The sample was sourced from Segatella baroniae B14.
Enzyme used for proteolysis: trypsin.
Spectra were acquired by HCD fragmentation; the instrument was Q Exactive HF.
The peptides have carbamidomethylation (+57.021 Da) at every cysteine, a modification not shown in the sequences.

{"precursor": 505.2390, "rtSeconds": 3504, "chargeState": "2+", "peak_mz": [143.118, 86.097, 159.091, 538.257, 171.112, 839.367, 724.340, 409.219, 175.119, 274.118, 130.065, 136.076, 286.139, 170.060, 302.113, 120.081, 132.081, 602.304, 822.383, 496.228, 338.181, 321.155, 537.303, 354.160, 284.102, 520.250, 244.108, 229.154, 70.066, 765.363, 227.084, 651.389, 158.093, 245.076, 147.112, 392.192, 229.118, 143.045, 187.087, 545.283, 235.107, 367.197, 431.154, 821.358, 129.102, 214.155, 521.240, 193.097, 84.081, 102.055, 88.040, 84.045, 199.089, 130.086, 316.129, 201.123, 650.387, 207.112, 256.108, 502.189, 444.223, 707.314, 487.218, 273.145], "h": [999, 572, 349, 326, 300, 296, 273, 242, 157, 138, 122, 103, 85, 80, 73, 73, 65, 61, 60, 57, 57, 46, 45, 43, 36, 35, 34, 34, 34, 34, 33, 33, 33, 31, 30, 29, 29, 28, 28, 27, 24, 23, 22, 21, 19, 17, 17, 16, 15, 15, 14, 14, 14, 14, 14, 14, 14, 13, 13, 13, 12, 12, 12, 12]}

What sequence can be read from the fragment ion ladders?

The uncharged mass of the precursor at m/z 505.2390 (2+) is 1008.463 Da.

From the C-terminus, the y series, with water plus one proton (19.018) as its origin:
y1 175.119: +156.101 = R
y2 338.181: +163.062 = Y
y3 409.219: +71.038 = A
y4 538.257: +129.038 = E
y5 724.340: +186.083 = W
y6 839.367: +115.027 = D
Last y -> MH+ (whole peptide): 170.10 = a gap consistent with A + V, or G + L/I

b ions, from the N-terminus, starting at a proton (1.007):
b2 171.112: +170.105 = a gap consistent with A + V, or G + L/I
b3 286.139: +115.027 = D

Putting the steps together: [170.105 Da]DWEAYR. This is not a full sequence.

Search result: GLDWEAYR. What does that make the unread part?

GL accounts for the 170.105 gap (calc. 170.106).
Calculated mass 1008.466 Da; observed 1008.463 Da.

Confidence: 99%
Identified fragments: 84.045 (immonium E-H2O); 86.097 (immonium L/I); 88.040 (immonium D); 102.055 (immonium E); 136.076 (immonium Y); 143.118 (a(2)); 158.093 (y(1)-NH3); 159.091 (immonium W); 171.112 (b(2)); 175.119 (y(1)); 201.123 (LD-CO internal); 207.112 (AY-CO internal); 229.118 (LD internal); 235.107 (AY internal); 274.118 (DW-CO internal); 286.139 (b(3)); 302.113 (DW internal); 316.129 (WE internal); 321.155 (y(2)-NH3); 338.181 (y(2)); 354.160 (y(5)-NH3(2+)); 392.192 (y(3)-NH3); 409.219 (y(3)); 431.154 (DWE internal); 502.189 (DWEA internal); 520.250 (y(4)-H2O); 538.257 (y(4)); 707.314 (y(5)-NH3); 724.340 (y(5)); 821.358 (y(6)-H2O); 839.367 (y(6))